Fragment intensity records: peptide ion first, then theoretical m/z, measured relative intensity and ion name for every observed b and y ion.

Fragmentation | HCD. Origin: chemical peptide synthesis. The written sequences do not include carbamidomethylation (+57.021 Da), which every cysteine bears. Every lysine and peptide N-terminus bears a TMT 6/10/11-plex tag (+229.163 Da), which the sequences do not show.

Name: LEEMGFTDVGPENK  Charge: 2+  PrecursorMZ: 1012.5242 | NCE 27
343.25	54	b1
376.28	51	y1
472.30	62	b2
490.32	63	y2
601.34	63	b3
619.36	3	y3
716.41	46	y4
732.38	44	b4
773.44	95	y5
789.40	21	b5
841.40	1	y13^2
872.50	100	y6
936.47	26	b6
987.53	19	y7
1037.52	13	b7
1088.58	19	y8
1152.54	61	b8
1235.65	5	y9
1251.61	24	b9
1292.67	14	y10
1308.63	9	b10
1423.71	6	y11
1552.75	2	y12
1681.79	1	y13

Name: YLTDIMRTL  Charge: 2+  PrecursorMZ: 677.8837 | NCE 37
132.10	4	y1
233.15	14	y2
389.25	4	y3
393.23	37	b1
506.32	18	b2
520.29	18	y4
561.81	25	b7^2
607.37	8	b3
612.34	8	b8^2
633.38	73	y5
722.39	100	b4
748.40	6	y6
835.48	29	b5
849.45	14	y7
962.53	16	y8
966.52	10	b6

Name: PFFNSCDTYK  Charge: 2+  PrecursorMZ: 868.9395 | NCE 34
376.28	72	y1
474.29	54	b2
539.34	17	y2
621.36	32	b3
640.39	100	y3
735.40	54	b4
755.41	18	y4
822.43	19	b5
915.44	24	y5
1002.48	32	y6
1097.49	83	b7
1116.52	27	y7
1198.54	14	b8
1263.59	23	y8
1361.60	23	b9
1410.66	20	y9

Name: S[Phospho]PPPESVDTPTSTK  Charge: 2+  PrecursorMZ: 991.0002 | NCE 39
376.28	100	y1
397.17	82	b1
477.32	21	y2
564.36	24	y3
665.40	6	y4
695.87	4	y11^2
744.39	20	y12^2
762.46	71	y5
792.92	8	y13^2
863.50	40	y6
978.53	18	y7
1077.60	5	y8
1164.63	9	y9
1293.67	3	y10
1390.73	13	y11
1487.78	15	y12
1584.83	7	y13

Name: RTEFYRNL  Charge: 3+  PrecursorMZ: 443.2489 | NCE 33
132.10	24	y1
193.64	30	b1^2
244.16	20	b2^2
246.14	7	y2
308.68	87	b3^2
382.22	34	b4^2
402.25	35	y3
463.75	62	b5^2
487.32	6	b2
541.80	20	b6^2
565.31	100	y4
712.38	84	y5
841.42	14	y6
926.49	8	b5
942.47	12	y7

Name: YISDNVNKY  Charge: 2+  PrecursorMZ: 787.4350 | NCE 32
393.23	87	b1
506.32	52	b2
539.34	24	y2
593.35	19	b3
653.38	50	y3
696.90	53	b8^2
708.38	100	b4
752.45	16	y4
822.42	40	b5
866.49	84	y5
921.49	28	b6
981.52	20	y6
1035.53	25	b7
1068.55	72	y7
1181.64	58	y8

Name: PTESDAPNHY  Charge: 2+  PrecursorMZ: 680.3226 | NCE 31
182.08	1	y1
319.14	36	y2
428.27	2	b2
433.18	4	y3
530.24	17	y4
557.31	8	b3
589.79	36	b9^2
601.27	27	y5
644.35	4	b4
716.30	1	y6
759.37	100	b5
803.33	2	y7
830.41	80	b6
927.46	6	b7
1041.51	93	b8

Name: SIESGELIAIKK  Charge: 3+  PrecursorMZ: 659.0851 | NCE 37
317.20	47	b1
367.27	13	y2^2
376.28	62	y1
423.81	24	y3^2
430.29	32	b2
459.33	50	y4^2
515.87	36	y5^2
559.33	39	b3
572.42	38	y6^2
636.94	6	y7^2
646.36	14	b4
665.45	11	y8^2
703.38	20	b5
708.96	40	y9^2
733.53	41	y2
773.48	43	y10^2
800.49	33	b11^2
830.03	23	y11^2
832.42	100	b6
846.62	35	y3
917.65	73	y4
945.51	74	b7
1030.74	23	y5
1058.59	34	b8
1129.63	31	b9
1143.82	7	y6
1242.71	12	b10
1329.89	8	y8
1416.92	6	y9

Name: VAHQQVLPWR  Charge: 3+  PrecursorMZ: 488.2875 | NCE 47
175.12	46	y1
229.63	2	y3^2
269.17	10	b3^2
329.24	66	b1
333.20	27	b4^2
361.20	6	y2
397.23	7	b5^2
400.28	100	b2
458.25	26	y3
537.33	29	b3
571.34	14	y4
665.39	4	b4
670.40	9	y5
793.45	1	b5
798.46	5	y6

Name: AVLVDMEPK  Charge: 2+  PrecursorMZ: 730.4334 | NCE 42
301.21	83	b1
376.28	24	y1
400.28	76	b2
473.33	100	y2
513.36	49	b3
602.37	6	y3
612.43	17	b4
727.46	52	b5
733.41	13	y4
848.44	9	y5
858.50	10	b6
947.51	4	y6
987.54	9	b7
1060.59	4	y7
1159.66	2	y8

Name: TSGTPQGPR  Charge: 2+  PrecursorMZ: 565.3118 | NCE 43
175.12	61	y1
272.17	14	y2
329.19	12	y3
331.22	17	b1
418.25	8	b2
475.27	23	b3
554.30	26	y5
576.32	100	b4
655.35	10	y6
712.37	11	y7
799.41	32	y8
801.43	23	b6
858.45	18	b7

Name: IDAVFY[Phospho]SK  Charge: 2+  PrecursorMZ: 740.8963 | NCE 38
343.25	31	b1
376.28	23	y1
458.28	100	b2
463.31	24	y2
529.32	51	b3
628.39	46	b4
706.34	17	y3
775.46	21	b5
853.41	33	y4
952.47	14	y5
1018.48	8	b6
1023.51	26	y6
1105.52	3	b7
1138.54	15	y7

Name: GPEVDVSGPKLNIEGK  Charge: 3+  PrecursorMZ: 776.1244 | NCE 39
287.19	38	b1
376.28	19	y1
433.30	69	y2
513.29	46	b3
562.34	38	y3
612.36	15	b4
675.42	23	y4
678.93	27	y8^2
707.45	27	y9^2
712.91	46	b10^2
727.38	100	b5
750.96	23	y10^2
769.45	19	b11^2
789.47	35	y5
800.50	46	y11^2
826.47	54	b12^2
858.01	12	y12^2
883.02	8	b13^2
902.55	23	y6
907.54	12	y13^2
913.48	19	b7
947.54	15	b14^2
970.50	15	b8
976.05	8	b15^2
1020.59	12	y15^2

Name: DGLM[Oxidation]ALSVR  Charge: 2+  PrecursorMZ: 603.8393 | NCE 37
175.12	100	y1
274.19	12	y2
345.20	48	b1
361.22	8	y3
402.22	18	b2
474.30	8	y4
515.30	35	b3
545.34	20	y5
662.34	17	b4
733.38	24	b5
846.46	9	b6
862.48	7	y8
933.49	9	b7
1032.56	2	b8